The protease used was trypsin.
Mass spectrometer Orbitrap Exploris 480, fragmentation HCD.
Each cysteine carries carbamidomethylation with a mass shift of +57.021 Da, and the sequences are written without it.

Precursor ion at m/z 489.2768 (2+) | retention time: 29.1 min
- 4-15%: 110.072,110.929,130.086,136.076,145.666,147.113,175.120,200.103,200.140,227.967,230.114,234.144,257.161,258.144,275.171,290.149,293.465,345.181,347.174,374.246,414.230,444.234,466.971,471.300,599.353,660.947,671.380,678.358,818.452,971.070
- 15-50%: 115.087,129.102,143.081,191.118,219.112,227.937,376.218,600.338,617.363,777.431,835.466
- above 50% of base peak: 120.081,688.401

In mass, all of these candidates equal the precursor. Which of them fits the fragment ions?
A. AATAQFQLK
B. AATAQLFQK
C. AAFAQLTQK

C. How many b and y ions match? 3 for A, 4 for B and 8 for C.

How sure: firm
Assignments: 115.09 = a2, 120.08 = immonium F, 129.10 = y1-H2O, 130.09 = y1-NH3, 143.08 = b2, 147.11 = y1, 191.12 = int(AF-CO), 200.10 = int(AQ), 219.11 = int(AF), 230.11 = int(TQ), 257.16 = y2-H2O, 258.14 = y2-NH3, 275.17 = y2, 290.15 = b3, 347.17 = int(FAQ), 376.22 = y3, 599.35 = y5-H2O, 600.34 = y5-NH3, 617.36 = y5, 688.40 = y6, 835.47 = y7